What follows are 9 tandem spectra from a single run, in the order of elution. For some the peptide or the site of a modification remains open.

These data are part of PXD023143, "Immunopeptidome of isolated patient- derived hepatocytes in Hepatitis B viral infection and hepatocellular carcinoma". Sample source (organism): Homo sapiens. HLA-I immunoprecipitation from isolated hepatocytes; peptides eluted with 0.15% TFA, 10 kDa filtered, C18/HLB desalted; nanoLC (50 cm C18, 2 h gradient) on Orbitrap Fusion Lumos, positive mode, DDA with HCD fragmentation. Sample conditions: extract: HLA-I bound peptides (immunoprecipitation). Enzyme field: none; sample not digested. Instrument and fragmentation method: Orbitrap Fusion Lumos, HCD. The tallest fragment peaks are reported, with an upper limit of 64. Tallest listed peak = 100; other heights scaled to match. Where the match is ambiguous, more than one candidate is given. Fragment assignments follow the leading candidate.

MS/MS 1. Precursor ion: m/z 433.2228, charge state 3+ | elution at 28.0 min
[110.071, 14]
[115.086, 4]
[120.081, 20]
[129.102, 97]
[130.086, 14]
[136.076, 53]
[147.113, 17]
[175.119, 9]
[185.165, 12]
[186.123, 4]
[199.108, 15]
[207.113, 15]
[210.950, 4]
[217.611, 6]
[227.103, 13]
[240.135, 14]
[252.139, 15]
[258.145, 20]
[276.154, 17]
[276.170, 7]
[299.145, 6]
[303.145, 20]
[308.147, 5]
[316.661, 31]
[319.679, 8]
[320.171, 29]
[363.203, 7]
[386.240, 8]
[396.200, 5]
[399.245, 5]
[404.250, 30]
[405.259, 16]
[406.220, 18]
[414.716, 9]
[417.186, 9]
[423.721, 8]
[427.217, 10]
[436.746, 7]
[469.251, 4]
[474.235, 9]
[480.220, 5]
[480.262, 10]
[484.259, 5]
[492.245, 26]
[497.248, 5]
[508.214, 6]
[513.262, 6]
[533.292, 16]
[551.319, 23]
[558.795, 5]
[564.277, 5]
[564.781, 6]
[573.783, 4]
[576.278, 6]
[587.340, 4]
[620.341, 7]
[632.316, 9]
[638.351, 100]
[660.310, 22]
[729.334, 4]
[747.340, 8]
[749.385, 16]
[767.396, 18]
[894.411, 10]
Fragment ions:
m/z 147.11: y1
m/z 276.15: y2
m/z 404.25: y3
m/z 551.32: y4
m/z 638.35: y5
m/z 319.68: y5++
m/z 767.40: y6
m/z 320.17: b2
m/z 217.61: b3++
m/z 660.31: b5
m/z 747.34: b6
m/z 894.41: b7
m/z 576.28: b9++
m/z 129.10: y1-H2O
m/z 130.09: y1-NH3
m/z 258.15: y2-H2O
m/z 386.24: y3-H2O
m/z 620.34: y5-H2O
m/z 749.39: y6-H2O
m/z 423.72: y7-H2O++
m/z 558.80: y9-H2O++
m/z 303.15: b2-NH3
m/z 417.19: b3-NH3
m/z 513.26: b4-H2O
m/z 729.33: b6-H2O
m/z 406.22: a3
m/z 632.32: a5
m/z 427.22: precursor-H2O+++
m/z 199.11: internal PE-CO
m/z 227.10: internal PE
m/z 276.17: internal FK
m/z 363.20: internal SFK
m/z 492.25: internal ESFK
m/z 497.25: internal RNPE
m/z 120.08: imm(F)
m/z 136.08: imm(Y)
Top candidate: YRNPESFKEK (99%)
Modified residues: none
Molecular formula: C58H88N16O18
Observed mass: 1296.647 Da
Order not fixed by the main ion series: Y1-R2

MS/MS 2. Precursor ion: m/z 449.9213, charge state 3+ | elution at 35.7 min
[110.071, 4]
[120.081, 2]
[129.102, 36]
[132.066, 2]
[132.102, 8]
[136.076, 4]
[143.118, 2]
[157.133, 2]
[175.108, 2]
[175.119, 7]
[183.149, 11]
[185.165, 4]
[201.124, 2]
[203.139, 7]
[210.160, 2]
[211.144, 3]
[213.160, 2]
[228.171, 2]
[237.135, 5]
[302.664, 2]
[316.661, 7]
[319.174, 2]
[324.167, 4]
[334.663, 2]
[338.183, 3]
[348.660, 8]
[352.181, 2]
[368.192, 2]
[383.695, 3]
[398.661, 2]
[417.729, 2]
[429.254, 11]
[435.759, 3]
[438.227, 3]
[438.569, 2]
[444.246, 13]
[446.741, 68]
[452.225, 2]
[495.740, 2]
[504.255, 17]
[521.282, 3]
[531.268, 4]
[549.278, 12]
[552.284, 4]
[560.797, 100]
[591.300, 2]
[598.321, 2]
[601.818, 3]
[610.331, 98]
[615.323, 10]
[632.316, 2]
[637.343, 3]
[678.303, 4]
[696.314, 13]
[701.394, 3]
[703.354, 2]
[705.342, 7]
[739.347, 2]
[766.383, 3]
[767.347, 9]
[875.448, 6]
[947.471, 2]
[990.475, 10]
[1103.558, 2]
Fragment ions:
m/z 175.12: y1
m/z 338.18: y2
m/z 452.23: y3
m/z 446.74: y7++
m/z 504.26: y8++
m/z 560.80: y9++
m/z 610.33: y10++
m/z 228.17: b2
m/z 591.30: y4-NH3
m/z 705.34: y5-NH3
m/z 875.45: y7-NH3
m/z 438.23: y7-NH3++
m/z 990.48: y8-NH3
m/z 495.74: y8-NH3++
m/z 1103.56: y9-NH3
m/z 552.28: y9-NH3++
m/z 601.82: y10-NH3++
m/z 210.16: b2-H2O
m/z 211.14: b2-NH3
m/z 444.25: precursor-NH3+++
m/z 185.17: internal VL-CO
m/z 213.16: internal VL
m/z 136.08: imm(Y)
Top candidate: KVLDGLNRNYR (99%)
Modified residues: none
Molecular formula: C58H98N20O17
Observed mass: 1346.742 Da
Order not fixed by the main ion series: G5-R8
Probably co-isolated: VHSPAGM[Oxidation]AL, 2+, precursor 449.73. Ions: y1 132.10, y2 203.14, b2 237.14, b3 324.17, b6 549.28, b7 696.31, b8 767.35

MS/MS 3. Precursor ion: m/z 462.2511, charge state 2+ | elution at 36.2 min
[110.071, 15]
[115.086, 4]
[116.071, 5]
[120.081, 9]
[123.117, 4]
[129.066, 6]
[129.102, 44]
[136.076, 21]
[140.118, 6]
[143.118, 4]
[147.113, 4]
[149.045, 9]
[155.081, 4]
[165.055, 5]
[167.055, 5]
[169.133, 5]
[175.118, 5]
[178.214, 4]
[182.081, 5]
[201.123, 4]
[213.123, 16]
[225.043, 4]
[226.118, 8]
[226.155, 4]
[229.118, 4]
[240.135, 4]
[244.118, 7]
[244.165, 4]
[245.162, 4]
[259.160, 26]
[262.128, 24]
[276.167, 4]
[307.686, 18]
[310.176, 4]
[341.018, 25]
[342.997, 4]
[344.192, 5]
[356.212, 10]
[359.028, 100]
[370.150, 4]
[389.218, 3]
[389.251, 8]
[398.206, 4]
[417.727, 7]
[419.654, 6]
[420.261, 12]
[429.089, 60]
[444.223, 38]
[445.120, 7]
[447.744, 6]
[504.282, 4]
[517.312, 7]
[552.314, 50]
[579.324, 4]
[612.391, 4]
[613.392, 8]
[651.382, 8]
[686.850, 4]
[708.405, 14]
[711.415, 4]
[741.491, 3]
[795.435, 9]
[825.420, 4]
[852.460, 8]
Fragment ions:
m/z 175.12: y1
m/z 276.17: y2
m/z 389.25: y3
m/z 552.31: y4
m/z 651.38: y5
m/z 708.41: y6
m/z 795.44: y7
m/z 852.46: y8
m/z 129.07: b2
m/z 389.22: y7-H2O++
m/z 417.73: y8-H2O++
m/z 136.08: imm(Y)
Top candidate: AGSGVYITR (99%)
Modified residues: none
Molecular formula: C40H66N12O13
Observed mass: 922.488 Da
Order not fixed by the main ion series: none

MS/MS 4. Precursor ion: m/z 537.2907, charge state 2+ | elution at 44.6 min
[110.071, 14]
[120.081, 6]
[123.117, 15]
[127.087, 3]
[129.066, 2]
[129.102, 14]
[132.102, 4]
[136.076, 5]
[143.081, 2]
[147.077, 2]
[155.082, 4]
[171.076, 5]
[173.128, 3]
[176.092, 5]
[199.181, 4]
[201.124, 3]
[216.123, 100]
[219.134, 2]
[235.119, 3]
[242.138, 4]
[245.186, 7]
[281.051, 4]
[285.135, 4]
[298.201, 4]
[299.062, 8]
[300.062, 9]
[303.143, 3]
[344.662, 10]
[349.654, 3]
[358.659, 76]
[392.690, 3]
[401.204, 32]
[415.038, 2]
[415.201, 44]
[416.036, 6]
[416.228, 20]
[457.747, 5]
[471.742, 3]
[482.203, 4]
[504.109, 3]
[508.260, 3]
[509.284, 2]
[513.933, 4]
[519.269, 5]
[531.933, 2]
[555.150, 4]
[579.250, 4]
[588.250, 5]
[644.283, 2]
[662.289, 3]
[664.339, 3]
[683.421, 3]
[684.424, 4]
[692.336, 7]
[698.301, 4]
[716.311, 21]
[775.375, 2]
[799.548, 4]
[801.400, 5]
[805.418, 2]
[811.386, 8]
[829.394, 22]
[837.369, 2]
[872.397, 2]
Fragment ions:
m/z 132.10: y1
m/z 245.19: y2
m/z 235.12: b2
m/z 588.25: b5
m/z 716.31: b6
m/z 358.66: b6++
m/z 829.39: b7
m/z 415.20: b7++
m/z 471.74: b8++
m/z 698.30: b6-H2O
m/z 349.65: b6-H2O++
m/z 811.39: b7-H2O
m/z 801.40: a7
m/z 482.20: internal SHEQ
m/z 579.25: internal PSHEQ
m/z 692.34: internal PSHEQI
m/z 110.07: imm(H)
Top candidate: HPSHEQIIL (85%)
Modified residues: none
Molecular formula: C48H76N14O14
Observed mass: 1072.567 Da
Order not fixed by the main ion series: H1-P2, S3-E5

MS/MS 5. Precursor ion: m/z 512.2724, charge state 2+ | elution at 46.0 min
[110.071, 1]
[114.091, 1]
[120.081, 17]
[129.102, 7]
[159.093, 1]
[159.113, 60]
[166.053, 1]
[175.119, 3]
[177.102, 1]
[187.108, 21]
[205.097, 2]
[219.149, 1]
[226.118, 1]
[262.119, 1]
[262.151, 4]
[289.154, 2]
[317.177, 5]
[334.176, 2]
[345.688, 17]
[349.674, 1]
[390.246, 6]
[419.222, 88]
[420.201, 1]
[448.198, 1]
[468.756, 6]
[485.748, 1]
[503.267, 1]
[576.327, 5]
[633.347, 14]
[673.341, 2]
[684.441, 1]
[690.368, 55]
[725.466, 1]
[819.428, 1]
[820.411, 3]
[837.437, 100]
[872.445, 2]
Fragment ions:
m/z 175.12: y1
m/z 262.15: y2
m/z 390.25: y3
m/z 576.33: y4
m/z 633.35: y5
m/z 317.18: y5++
m/z 690.37: y6
m/z 345.69: y6++
m/z 837.44: y7
m/z 419.22: y7++
m/z 468.76: y8++
m/z 187.11: b2
m/z 334.18: b3
m/z 673.34: y6-NH3
m/z 819.43: y7-H2O
m/z 820.41: y7-NH3
m/z 159.11: a2
m/z 503.27: precursor-H2O++
m/z 177.10: internal FG-CO
m/z 205.10: internal FG
m/z 262.12: internal FGG
m/z 448.20: internal FGGW
m/z 120.08: imm(F)
m/z 159.09: imm(W)
Top candidate: SVFGGWKSR (99%)
Modified residues: none
Molecular formula: C47H70N14O12
Observed mass: 1022.530 Da
Order not fixed by the main ion series: none

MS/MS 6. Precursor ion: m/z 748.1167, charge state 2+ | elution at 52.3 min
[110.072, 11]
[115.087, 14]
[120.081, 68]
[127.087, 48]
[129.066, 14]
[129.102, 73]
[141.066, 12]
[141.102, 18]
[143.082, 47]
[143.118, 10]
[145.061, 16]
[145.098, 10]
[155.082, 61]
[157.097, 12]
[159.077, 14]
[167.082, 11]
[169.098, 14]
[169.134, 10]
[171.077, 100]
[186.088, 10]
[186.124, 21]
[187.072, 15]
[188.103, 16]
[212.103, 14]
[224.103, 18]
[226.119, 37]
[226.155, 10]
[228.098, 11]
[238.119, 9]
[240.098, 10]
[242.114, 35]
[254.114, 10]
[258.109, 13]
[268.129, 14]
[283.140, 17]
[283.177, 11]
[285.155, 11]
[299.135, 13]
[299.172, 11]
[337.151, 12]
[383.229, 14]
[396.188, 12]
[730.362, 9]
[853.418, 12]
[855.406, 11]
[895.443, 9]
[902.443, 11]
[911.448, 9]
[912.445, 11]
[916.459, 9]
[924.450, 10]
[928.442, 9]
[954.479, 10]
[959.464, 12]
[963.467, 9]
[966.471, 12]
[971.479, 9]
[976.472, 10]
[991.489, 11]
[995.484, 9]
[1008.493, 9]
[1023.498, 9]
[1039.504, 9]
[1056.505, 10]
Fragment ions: no ion series assigned
Top candidate: no reliable match
Observed mass: 1494.219 Da

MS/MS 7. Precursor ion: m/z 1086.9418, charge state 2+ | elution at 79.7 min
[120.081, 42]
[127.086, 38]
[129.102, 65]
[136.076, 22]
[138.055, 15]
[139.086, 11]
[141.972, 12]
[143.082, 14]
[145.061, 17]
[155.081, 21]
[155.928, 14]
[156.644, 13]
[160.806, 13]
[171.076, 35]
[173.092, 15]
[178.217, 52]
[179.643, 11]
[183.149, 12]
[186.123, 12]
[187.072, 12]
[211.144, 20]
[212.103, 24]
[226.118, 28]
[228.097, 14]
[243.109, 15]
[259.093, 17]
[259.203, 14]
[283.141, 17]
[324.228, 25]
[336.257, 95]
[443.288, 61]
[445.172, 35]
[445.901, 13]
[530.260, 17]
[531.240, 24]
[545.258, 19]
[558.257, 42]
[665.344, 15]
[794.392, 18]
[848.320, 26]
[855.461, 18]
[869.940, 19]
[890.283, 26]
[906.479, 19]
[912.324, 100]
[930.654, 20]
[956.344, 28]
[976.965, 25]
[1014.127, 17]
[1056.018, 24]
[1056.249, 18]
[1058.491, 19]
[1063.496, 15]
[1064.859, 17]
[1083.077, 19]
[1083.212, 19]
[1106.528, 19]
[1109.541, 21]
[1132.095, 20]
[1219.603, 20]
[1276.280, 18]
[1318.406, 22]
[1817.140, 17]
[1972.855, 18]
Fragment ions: no ion series assigned
Top candidate: not identified
Observed mass: 2171.869 Da

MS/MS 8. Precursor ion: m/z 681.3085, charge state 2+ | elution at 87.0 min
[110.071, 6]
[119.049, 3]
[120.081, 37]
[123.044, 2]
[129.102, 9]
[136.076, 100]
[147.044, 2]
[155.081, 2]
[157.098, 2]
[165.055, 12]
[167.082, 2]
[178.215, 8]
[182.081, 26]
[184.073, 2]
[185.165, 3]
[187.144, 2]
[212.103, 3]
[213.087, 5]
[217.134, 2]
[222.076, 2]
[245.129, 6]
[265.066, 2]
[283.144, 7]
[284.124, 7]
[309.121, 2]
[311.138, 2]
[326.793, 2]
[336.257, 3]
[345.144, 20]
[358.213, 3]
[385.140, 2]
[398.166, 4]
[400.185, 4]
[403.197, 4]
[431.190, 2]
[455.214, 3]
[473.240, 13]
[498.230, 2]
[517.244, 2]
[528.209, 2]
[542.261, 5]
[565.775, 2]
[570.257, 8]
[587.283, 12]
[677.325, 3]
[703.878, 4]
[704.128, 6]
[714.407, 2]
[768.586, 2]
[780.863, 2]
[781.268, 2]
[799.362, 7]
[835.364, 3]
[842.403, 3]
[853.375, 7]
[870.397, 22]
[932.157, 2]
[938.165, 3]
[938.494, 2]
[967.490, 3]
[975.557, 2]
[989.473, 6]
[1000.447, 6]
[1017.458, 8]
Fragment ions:
m/z 182.08: y1
m/z 345.14: y2
m/z 245.13: b2
m/z 358.21: b3
m/z 473.24: b4
m/z 587.28: b5
m/z 799.36: b7
m/z 870.40: b8
m/z 1017.46: b9
m/z 570.26: b5-NH3
m/z 853.38: b8-NH3
m/z 1000.45: b9-NH3
m/z 217.13: a2
m/z 842.40: a8
m/z 989.47: a9
m/z 212.10: internal NP
m/z 213.09: internal PD
m/z 283.14: internal FY-CO
m/z 284.12: internal PDA
m/z 311.14: internal FY
m/z 398.17: internal NPDA
m/z 431.19: internal PDAF
m/z 120.08: imm(F)
m/z 136.08: imm(Y)
Top candidate: PFLDNPDAFYY (98%)
Modified residues: none
Molecular formula: C67H84N12O19
Observed mass: 1360.602 Da
Order not fixed by the main ion series: P1-F2, P6-D7

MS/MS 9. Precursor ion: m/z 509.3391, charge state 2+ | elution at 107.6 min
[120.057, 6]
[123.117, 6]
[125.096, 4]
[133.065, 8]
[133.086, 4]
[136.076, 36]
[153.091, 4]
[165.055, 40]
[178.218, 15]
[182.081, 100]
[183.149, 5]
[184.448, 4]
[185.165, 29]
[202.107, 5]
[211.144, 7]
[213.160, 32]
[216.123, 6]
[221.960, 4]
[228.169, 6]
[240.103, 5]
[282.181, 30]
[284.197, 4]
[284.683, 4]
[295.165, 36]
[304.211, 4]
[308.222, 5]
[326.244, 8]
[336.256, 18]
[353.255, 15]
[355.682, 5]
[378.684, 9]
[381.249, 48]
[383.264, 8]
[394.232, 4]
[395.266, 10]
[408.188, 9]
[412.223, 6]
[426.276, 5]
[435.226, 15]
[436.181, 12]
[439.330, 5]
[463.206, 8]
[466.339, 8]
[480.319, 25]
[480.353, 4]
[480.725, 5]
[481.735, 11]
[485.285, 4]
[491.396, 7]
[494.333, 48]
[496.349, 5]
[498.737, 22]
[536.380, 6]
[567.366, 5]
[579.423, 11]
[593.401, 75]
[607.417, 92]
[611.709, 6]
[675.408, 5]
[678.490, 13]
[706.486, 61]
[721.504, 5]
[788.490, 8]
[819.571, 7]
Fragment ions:
m/z 182.08: y1
m/z 394.23: y3
m/z 213.16: b2
m/z 326.24: b3
m/z 383.26: b4
m/z 496.35: b5
m/z 675.41: y6-NH3
m/z 788.49: y7-NH3
m/z 607.42: b6-NH3
m/z 304.21: b6-NH3++
m/z 819.57: b8-NH3
m/z 185.17: a2
m/z 284.20: internal ILG
m/z 136.08: imm(Y)
Top candidate: VILGLKIVY (85%)
Modified residues: none
Molecular formula: C51H88N10O11
Observed mass: 1016.664 Da
Order not fixed by the main ion series: V1-I2, I7-V8